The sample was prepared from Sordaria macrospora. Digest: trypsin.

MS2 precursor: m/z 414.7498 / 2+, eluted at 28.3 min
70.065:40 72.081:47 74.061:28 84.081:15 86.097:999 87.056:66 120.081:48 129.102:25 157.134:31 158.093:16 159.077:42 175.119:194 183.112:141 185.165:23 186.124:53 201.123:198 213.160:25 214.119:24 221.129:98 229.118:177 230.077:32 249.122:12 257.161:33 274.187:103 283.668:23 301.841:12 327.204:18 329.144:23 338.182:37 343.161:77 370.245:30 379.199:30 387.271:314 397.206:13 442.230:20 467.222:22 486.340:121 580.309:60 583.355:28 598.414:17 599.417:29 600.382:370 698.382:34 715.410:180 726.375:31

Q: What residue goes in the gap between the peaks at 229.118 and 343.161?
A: The spacing comes out at 114.043. That corresponds to asparagine (N), residue mass 114.043.

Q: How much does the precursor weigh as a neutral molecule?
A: The m/z less the proton mass (1.00728), all multiplied by 2, is 827.485 Da.

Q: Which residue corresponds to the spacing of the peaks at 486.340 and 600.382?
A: The residue mass of asparagine (N) is 114.043, which matches the gap of 114.042.

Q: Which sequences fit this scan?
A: LDNVLVR [0.99]

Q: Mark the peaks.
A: 72.081 (V immonium), 86.097 (L/I immonium), 87.056 (N immonium), 158.093 (y1-17), 175.119 (y1), 185.165 (internal VL-28), 186.124 (internal NV-28), 201.123 (a2), 213.160 (internal VL), 214.119 (internal NV), 229.118 (b2), 230.077 (internal DN), 257.161 (y2-17), 274.187 (y2), 327.204 (internal NVL), 329.144 (internal DNV), 343.161 (b3), 370.245 (y3-17), 387.271 (y3), 442.230 (b4), 486.340 (y4), 583.355 (y5-17), 600.382 (y5), 698.382 (y6-17), 715.410 (y6)

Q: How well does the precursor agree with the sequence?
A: Error in ppm: -1.8 (calculated m/z 414.7505).